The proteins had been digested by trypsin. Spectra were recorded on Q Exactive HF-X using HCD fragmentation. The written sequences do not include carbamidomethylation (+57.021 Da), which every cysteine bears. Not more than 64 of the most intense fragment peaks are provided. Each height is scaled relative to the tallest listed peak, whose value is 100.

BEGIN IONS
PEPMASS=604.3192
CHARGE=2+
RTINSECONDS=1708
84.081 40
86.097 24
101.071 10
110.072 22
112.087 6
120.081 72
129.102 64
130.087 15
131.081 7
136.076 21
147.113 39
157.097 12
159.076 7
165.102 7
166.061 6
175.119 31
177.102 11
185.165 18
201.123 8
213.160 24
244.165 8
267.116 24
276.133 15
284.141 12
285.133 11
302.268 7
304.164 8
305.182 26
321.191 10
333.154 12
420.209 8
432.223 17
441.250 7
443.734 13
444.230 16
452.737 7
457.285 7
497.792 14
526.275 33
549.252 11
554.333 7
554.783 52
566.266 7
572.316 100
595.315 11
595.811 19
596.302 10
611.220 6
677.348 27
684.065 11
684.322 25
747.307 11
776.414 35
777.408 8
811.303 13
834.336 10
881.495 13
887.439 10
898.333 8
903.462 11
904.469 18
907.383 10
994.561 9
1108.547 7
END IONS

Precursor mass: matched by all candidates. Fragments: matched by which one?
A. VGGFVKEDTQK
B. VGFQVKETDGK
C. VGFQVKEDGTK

It is C, VGFQVKEDGTK. Matched b and y ions: 5 for A, 13 for B and 15 for C.

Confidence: confident
Assignments:
* 120.08 = imm. F
* 129.10 = a2
* 554.78 = y10^2
* 84.08 = imm. K-17
* 147.11 = y1
* 776.41 = y7
* 526.28 = y9^2
* 677.35 = y6
* 305.18 = y3
* 595.81 = prec-17^2
* 904.47 = y8
* 432.22 = b4
* 444.23 = y8-17^2
* 276.13 = int. FQ
* 130.09 = y1-17
* 443.73 = y8-18^2
* 333.15 = int. GFQ
* 157.10 = b2
* 595.32 = prec-18^2
* 903.46 = b8
* 549.25 = y5
* 101.07 = imm. Q
* 321.19 = b6-18^2
* 887.44 = y8-17
* 420.21 = y4
* 304.16 = b3
* 131.08 = int. GT-28
* 159.08 = int. GT
* 452.74 = y8^2
* 1108.55 = y10